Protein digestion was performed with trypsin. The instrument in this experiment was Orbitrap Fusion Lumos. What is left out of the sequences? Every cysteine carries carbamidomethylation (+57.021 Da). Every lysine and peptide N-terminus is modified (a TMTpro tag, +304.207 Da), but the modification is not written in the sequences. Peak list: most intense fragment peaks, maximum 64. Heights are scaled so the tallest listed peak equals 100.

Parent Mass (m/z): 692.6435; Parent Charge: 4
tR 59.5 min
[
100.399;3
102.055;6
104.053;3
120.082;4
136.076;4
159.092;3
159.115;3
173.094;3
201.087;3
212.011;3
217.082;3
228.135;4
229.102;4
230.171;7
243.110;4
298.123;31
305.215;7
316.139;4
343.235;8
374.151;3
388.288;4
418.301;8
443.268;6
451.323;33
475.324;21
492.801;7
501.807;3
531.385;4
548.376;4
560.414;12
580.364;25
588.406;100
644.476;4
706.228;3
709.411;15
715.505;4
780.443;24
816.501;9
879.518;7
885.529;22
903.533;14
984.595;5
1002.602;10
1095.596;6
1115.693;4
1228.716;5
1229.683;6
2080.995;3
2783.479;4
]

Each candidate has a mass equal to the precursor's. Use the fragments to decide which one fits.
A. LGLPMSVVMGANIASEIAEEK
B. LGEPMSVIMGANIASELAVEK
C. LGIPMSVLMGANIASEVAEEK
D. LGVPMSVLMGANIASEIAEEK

C, that is, LGIPMSVLMGANIASEVAEEK. Matched b and y ions per candidate: 10 for A, 4 for B, 13 for C and 6 for D.

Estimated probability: 0.90
Assignments: {"immonium E": 102.055, "immonium M": 104.053, "int(AE-CO)": 173.094, "int(AE)": 201.087, "int(SE)": 217.082, "int(NI)": 228.135, "int(PM)": 229.102, "int(GAN)": 243.110, "tag ion": 305.215, "int(MGAN)": 374.151, "b1": 418.301, "y1": 451.323, "b2": 475.324, "a3": 560.414, "y2": 580.364, "b3": 588.406, "y3": 709.411, "y4": 780.443, "b5": 816.501, "y5": 879.518, "b6-H2O": 885.529, "b6": 903.533, "b7-H2O": 984.595, "b7": 1002.602, "y7": 1095.596, "b8": 1115.693, "b9-H2O": 1228.716}